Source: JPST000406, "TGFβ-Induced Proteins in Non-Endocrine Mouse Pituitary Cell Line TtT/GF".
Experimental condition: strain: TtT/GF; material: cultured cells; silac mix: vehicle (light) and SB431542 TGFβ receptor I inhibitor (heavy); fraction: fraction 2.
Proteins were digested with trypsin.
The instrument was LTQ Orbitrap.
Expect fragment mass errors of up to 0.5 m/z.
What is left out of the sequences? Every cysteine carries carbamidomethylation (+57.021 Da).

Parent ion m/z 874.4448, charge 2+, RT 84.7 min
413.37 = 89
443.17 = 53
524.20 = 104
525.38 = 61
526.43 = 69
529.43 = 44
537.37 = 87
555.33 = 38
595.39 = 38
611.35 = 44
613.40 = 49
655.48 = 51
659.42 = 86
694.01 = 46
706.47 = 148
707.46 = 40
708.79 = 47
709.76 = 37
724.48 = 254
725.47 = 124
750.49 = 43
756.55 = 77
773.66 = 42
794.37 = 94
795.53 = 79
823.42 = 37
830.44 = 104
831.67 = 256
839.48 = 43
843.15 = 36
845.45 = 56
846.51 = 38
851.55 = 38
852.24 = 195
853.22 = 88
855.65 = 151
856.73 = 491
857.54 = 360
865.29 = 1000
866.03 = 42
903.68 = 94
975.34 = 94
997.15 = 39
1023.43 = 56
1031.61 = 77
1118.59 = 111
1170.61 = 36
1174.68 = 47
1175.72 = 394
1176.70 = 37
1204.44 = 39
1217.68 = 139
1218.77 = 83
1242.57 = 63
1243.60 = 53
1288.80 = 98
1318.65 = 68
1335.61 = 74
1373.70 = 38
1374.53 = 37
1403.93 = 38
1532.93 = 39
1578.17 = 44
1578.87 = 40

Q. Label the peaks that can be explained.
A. {"y3 +FIK[Label:13C(6)]": 413.37, "y4 +I": 526.43, "y5 +E": 655.48, "y6 +T": 756.55, "y7 +F": 903.68, "y8 +Q": 1031.61, "y9 +S": 1118.59, "y10 +G": 1175.72, "y11 +L": 1288.80, "y12 +D": 1403.93, "y13 +E": 1532.93, "b8": 845.45, "b12": 1335.61, "b4-NH3": 443.17, "b5-H2O": 555.33, "b6-NH3": 613.40, "b12-NH3": 1318.65, "b14-NH3": 1578.87, "precursor-H2O²⁺": 865.29, "b8 M+1": 846.51, "y10 M+1": 1176.70}

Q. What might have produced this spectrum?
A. QSEDLGSQFTEIFIK[Label:13C(6)]
Assignment confidence: 99%

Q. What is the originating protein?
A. General vesicular transport factor p115 (Uso1, Q9Z1Z0), residues 105 to 119.

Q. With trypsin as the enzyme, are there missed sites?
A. There are none.

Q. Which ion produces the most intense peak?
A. The ion precursor-H2O²⁺ gives the peak at m/z 865.29; it corresponds to the whole peptide after loss of water.

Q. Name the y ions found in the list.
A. y3, y4, y5, y6, y7, y8, y9, y10, y11, y12 and y13.